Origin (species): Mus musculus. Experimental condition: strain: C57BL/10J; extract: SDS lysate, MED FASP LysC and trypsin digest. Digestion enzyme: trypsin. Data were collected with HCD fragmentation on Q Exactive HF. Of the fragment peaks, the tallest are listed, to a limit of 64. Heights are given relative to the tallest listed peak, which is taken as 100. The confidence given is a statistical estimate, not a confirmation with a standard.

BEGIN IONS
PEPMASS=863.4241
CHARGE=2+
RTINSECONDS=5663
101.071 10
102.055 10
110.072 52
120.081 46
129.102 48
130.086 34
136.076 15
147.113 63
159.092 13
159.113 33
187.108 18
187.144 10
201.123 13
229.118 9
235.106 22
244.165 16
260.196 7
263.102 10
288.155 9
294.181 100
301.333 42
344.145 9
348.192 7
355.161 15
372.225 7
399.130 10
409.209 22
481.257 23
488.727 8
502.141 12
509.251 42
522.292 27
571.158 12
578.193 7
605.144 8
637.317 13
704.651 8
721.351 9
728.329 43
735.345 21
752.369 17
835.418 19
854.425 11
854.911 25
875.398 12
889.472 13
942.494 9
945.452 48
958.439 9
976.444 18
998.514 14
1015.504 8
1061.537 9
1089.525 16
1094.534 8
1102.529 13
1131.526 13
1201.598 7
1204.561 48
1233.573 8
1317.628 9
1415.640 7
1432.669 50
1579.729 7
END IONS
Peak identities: 120.081 = immonium F | 129.102 = y1-H2O | 130.086 = y1-NH3 | 147.113 = y1 | 201.123 = int(DL-CO) | 229.118 = int(DL) | 235.106 = int(DF-CO) | 263.102 = int(DF) | 294.181 = y2 | 344.145 = int(DLD) | 409.209 = y3 | 488.727 = b8++ | 522.292 = y4 | 637.317 = y5 | 728.329 = b6 | 854.425 = parent-H2O++ | 854.911 = parent-NH3++ | 875.398 = b7 | 958.439 = b8-H2O | 976.444 = b8 | 998.514 = y8 | 1061.537 = a9 | 1089.525 = b9 | 1204.561 = b10 | 1317.628 = b11 | 1415.640 = b12-NH3 | 1432.669 = b12 | 1579.729 = b13
Best hit: NNRDLDFTIDLDFK
Probability correct: 99%
Molecular formula: C76H116N20O26 | Matched intensity: 55% | Cleavages seen: 8 of 13 | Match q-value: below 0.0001 | Protein match: Protein arginine N-methyltransferase 1 (Prmt1, Q9JIF0) | Position in protein: 343-356 | Order taken from the database: N1-D6